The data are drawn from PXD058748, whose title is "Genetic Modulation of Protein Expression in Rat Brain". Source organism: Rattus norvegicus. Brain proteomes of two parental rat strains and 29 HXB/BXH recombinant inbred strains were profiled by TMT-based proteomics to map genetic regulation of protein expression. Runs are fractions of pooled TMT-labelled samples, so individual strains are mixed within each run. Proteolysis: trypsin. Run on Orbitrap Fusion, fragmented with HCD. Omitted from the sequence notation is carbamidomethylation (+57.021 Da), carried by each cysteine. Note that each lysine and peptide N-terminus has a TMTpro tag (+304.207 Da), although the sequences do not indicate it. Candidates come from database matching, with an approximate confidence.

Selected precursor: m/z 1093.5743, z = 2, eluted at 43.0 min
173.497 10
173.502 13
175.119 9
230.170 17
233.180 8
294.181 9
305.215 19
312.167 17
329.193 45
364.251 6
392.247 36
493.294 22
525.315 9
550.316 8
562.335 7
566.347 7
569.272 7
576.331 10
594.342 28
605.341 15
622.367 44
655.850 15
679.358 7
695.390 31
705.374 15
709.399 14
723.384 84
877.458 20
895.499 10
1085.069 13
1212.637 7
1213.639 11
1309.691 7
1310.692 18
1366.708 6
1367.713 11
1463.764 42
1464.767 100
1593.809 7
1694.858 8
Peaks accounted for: y1 +R = 175.12, y3 +PG = 329.19, y5 +PV = 525.32, y6 +P = 622.37, y7 +S = 709.40, y9 +SV = 895.50, y12 +PGY = 1212.64, y13 +P = 1309.69, y14 +G = 1366.71, y15 +P = 1463.76, b1 +S = 392.25, b2 +T = 493.29, b3 +T = 594.34, b4 +E = 723.38, b6 +PG = 877.46, y3-NH3 = 312.17, y6-NH3 = 605.34, b3-H2O = 576.33, b4-H2O = 705.37, a1 = 364.25, a3 = 566.35, a4 = 695.39, precursor-NH3++ = 1085.07, internal-PPV = 294.18, internal-PGPPGY = 569.27, intact tag = 305.22
Call: STTEPGPPGYSVSPPVPGR (confidence 0.99)
Calculated monoisotopic mass: 2185.1340 Da
Precursor mass error: +0.0 ppm
Share of listed intensity explained: 69%
Cleavages seen: 13 of 18
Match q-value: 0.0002
Source protein: Hepatic and glial cell adhesion molecule (Hepacam, A0A8I6B3X3)
Neutral mass: 2185.134 Da
Order not fixed by the main ion series: P8-Y10, S11-V12, P15-V16, P17-G18